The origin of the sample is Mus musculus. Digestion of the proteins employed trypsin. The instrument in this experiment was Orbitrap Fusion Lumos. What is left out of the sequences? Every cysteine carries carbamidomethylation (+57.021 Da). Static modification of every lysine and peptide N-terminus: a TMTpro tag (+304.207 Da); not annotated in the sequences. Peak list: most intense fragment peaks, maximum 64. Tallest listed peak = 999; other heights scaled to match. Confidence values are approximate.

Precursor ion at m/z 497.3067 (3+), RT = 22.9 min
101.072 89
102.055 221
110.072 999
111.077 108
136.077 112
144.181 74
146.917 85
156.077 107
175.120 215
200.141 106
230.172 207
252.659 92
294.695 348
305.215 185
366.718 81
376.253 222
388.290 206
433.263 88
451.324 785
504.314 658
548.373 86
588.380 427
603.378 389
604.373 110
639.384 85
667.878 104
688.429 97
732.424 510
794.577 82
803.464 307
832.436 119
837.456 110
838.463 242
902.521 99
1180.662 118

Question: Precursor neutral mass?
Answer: 1488.898 Da. Working: subtract the proton mass 1.00728 from the m/z, then multiply by 3.

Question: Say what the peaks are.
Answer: 451.324 is y(1) +K; 588.380 is y(2) +H; 294.695 is y(2)^2; 376.253 is b(1) +A; 504.314 is b(2) +Q; 603.378 is b(3) +V; 732.424 is b(4) +E; 803.464 is b(5) +A; 902.521 is b(6) +V; 101.072 is Imm-Q; 102.055 is Imm-E; 110.072 is Imm-H; 305.215 is whole tag; 111.077 is Imm-H M+1

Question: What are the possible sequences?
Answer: AQVEAVHK (confidence 0.99)

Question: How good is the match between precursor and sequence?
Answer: Theoretical m/z 497.3043; mass error +4.9 ppm.

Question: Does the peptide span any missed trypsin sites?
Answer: There are none.

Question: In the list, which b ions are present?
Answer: b1, b2, b3, b4, b5 and b6.

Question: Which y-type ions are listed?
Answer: y1 and y2.